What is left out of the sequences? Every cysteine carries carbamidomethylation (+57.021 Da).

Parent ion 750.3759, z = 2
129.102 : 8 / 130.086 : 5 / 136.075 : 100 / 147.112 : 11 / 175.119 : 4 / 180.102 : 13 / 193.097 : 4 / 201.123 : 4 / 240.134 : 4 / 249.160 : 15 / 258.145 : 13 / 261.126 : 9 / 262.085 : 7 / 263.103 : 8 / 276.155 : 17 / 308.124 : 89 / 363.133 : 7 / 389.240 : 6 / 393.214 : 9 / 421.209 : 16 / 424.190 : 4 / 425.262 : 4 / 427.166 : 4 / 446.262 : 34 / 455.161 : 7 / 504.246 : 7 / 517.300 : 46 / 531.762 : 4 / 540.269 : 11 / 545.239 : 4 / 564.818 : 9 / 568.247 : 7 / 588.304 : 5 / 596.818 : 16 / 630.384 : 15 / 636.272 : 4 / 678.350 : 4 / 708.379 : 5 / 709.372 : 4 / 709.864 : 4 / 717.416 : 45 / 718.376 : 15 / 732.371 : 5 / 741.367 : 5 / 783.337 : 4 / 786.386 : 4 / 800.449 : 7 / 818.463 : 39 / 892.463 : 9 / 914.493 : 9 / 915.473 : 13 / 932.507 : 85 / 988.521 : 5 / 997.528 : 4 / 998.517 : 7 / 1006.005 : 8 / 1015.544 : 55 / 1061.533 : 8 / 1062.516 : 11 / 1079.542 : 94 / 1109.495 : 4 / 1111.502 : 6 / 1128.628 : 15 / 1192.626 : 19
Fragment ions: y(1)-H2O at 129.102; y(1)-NH3 at 130.086; Y immonium at 136.075; y(1) at 147.112; internal-SI at 201.123; y(2)-H2O at 258.145; internal-IM(ox) at 261.126; internal-M(ox)N at 262.085; y(2) at 276.155; b(3) at 308.124; internal-M(ox)NT at 363.133; y(3) at 389.240; a(4) at 393.214; b(4) at 421.209; internal-YIM(ox) at 424.190; y(4) at 446.262; b(5)-CH4SO at 504.246; y(5) at 517.300; y(10)-NH3++ at 531.762; y(10)++ at 540.269; y(11)-CH4SO++ at 564.818; b(5) at 568.247; y(11)-NH3++ at 588.304; y(11)++ at 596.818; y(6) at 630.384; y(12)++ at 678.350; y(7) at 717.416; p-CH4SO++ at 718.376; p-H2O++ at 741.367; b(7) at 783.337; y(8)-H2O at 800.449; y(8) at 818.463; y(9)-H2O at 914.493; y(9)-NH3 at 915.473; y(9) at 932.507; y(10)-CH4SO at 1015.544; y(10)-H2O at 1061.533; y(10)-NH3 at 1062.516; y(10) at 1079.542; b(11) at 1111.502; y(11)-CH4SO at 1128.628; y(11) at 1192.626
Interpretation: SGYIM(ox)NTSIAGLEK
Probability: 99%
Mass error: +2.3 ppm | Share of listed intensity explained: 87% | Protein: NADH dehydrogenase [ubiquinone] iron-sulfur protein 1, mitochondrial (KIW84_053522, A0A9D4WSZ6) | Residues: 425-438 | Organism: Pisum sativum | Measured neutral mass: 1498.737 Da | Residues whose order the peaks leave open: S1-G2

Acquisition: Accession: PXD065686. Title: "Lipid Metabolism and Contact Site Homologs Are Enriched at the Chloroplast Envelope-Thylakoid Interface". Species: Lathyrus oleraceus. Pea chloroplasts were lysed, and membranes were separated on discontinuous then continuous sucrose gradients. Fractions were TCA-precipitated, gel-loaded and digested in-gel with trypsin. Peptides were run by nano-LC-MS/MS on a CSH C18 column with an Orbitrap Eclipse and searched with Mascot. The sample: material: chloroplast membrane fraction; extract: sucrose gradient membrane fraction, in-gel tryptic digest. Cleaved with trypsin. Acquisition was done on Orbitrap Eclipse.